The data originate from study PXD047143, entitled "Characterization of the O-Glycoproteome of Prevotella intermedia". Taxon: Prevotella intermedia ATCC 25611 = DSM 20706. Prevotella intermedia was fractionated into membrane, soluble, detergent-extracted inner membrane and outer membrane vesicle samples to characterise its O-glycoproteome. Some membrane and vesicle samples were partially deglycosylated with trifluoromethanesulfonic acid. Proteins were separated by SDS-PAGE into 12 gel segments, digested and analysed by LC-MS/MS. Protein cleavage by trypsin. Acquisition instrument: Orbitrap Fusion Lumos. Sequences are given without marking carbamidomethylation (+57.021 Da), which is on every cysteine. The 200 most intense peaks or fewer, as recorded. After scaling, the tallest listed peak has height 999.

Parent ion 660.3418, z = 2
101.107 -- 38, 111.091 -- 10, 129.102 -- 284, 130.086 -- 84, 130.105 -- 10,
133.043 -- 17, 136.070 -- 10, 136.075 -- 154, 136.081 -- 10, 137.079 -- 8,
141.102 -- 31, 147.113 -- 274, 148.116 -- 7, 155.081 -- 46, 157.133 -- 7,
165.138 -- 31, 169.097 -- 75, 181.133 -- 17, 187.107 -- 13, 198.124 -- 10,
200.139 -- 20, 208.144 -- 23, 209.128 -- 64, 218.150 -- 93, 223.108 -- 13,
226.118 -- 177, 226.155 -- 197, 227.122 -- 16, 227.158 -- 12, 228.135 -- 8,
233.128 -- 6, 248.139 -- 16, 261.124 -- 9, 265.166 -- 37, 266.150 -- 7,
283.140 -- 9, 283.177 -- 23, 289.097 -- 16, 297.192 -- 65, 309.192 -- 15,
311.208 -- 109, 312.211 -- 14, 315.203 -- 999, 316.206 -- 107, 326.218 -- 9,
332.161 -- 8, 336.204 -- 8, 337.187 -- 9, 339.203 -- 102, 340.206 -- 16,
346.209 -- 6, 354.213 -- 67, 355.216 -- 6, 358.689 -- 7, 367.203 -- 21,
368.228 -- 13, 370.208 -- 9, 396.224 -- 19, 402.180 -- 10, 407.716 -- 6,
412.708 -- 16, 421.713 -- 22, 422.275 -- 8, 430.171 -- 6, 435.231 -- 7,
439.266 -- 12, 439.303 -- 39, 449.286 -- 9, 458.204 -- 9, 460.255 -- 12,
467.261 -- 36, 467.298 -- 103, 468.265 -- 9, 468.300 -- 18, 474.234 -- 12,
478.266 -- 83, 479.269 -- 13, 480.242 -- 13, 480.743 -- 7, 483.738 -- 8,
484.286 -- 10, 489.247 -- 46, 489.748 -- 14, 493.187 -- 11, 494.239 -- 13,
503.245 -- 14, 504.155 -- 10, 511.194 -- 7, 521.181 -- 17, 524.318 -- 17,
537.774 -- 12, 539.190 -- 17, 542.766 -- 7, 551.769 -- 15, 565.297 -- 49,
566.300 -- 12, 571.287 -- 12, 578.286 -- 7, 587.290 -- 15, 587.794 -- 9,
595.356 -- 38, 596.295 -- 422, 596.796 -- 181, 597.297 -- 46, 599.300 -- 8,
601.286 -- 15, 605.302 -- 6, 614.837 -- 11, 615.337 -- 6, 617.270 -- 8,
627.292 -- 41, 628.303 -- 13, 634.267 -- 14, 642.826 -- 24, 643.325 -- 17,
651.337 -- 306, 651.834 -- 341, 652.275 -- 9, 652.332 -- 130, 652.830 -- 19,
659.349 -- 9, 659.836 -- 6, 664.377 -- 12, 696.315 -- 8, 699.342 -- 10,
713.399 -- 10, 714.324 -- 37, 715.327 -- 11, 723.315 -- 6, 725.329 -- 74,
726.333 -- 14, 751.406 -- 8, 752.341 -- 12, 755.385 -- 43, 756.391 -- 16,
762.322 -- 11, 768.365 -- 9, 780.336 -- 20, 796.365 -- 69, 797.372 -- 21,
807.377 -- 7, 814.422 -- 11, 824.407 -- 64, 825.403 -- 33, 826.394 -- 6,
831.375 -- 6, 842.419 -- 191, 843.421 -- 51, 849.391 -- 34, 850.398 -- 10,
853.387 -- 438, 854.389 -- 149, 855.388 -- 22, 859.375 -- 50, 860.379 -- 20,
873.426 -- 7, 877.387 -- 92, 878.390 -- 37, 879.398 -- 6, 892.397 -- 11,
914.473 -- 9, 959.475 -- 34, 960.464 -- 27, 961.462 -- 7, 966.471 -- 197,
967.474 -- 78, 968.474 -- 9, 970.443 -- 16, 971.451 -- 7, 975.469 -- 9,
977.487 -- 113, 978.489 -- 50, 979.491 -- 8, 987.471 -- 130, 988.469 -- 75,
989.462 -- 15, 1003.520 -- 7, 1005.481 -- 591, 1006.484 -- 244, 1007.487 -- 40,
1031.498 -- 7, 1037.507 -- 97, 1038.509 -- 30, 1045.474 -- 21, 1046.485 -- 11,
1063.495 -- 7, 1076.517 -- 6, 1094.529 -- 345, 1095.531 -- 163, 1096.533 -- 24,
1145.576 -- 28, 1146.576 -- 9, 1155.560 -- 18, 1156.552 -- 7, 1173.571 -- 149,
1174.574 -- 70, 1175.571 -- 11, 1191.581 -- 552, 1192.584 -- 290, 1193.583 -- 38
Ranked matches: {"KPGAIGACSYPAK": "99%"}
Mods: only the fixed ones; Calculated mass: 1318.6704 Da; Precursor error: -1.0 ppm
Marked peaks: a1 at 101.107; y1-H2O at 129.102; y1-NH3 at 130.086; y1-H2O M+1 at 130.105; C(cam) immonium at 133.043; Y immonium at 136.075; Y immonium M+1 at 137.079; PA-CO internal at 141.102; y1 at 147.113; y1 M+1 at 148.116; PG internal at 155.081; PA internal at 169.097; y2-H2O at 200.139; b2-H2O at 208.144; b2-NH3 at 209.128; y2 at 218.150; PGA internal at 226.118; b2 at 226.155; PGA internal M+1 at 227.122; b2 M+1 at 227.158; YP-CO internal at 233.128; YP internal at 261.124; b3-H2O at 265.166; b3-NH3 at 266.150; b3 at 283.177; GAC internal at 289.097; y3-H2O at 297.192; y3 at 315.203; y3 M+1 at 316.206; a4 at 326.218; YPA internal at 332.161; b4-H2O at 336.204; b4-NH3 at 337.187; PGAI internal at 339.203; PGAI internal M+1 at 340.206; b4 at 354.213; b4 M+1 at 355.216; PGAIG internal at 396.224; IGAC internal at 402.180; b9-H2O++ at 412.708; b9++ at 421.713; a5 at 439.303; b5-H2O at 449.286; y4-H2O at 460.255; PGAIGA internal at 467.261; b5 at 467.298; PGAIGA internal M+1 at 468.265; b5 M+1 at 468.300; y4 at 478.266; y4 M+1 at 479.269; y9++ at 483.738; b10-H2O++ at 494.239; b10++ at 503.245; b6 at 524.318; b11-H2O++ at 542.766; b11++ at 551.769; y5 at 565.297; y5 M+1 at 566.300; b12-H2O++ at 578.286; b12++ at 587.290; b12++ M+1 at 587.794; b7 at 595.356; y12++ at 596.295; y12++ M+1 at 596.796; y12++ M+2 at 597.297; parent-H2O++ at 651.337; parent-NH3++ at 651.834; parent-NH3++ M+1 at 652.332; parent-NH3++ M+2 at 652.830; y6 at 725.329; y6 M+1 at 726.333; b8 at 755.385; b8 M+1 at 756.391; y7 at 796.365; y7 M+1 at 797.372; a9 at 814.422; b9-H2O at 824.407; b9 at 842.419; b9 M+1 at 843.421; y8 at 853.387; y8 M+1 at 854.389; y8 M+2 at 855.388; y9 at 966.471; y9 M+1 at 967.474; y9 M+2 at 968.474; a10 at 977.487; a10 M+1 at 978.489; a10 M+2 at 979.491; b10-H2O at 987.471; b10-H2O M+1 at 988.469; b10 at 1005.481; b10 M+1 at 1006.484; b10 M+2 at 1007.487; y10 at 1037.507; y10 M+1 at 1038.509; y11-H2O at 1076.517; y11 at 1094.529; y11 M+1 at 1095.531; y11 M+2 at 1096.533; a12 at 1145.576; a12 M+1 at 1146.576; b12-H2O at 1155.560; b12 at 1173.571; b12 M+1 at 1174.574; b12 M+2 at 1175.571; y12 at 1191.581; y12 M+1 at 1192.584; y12 M+2 at 1193.583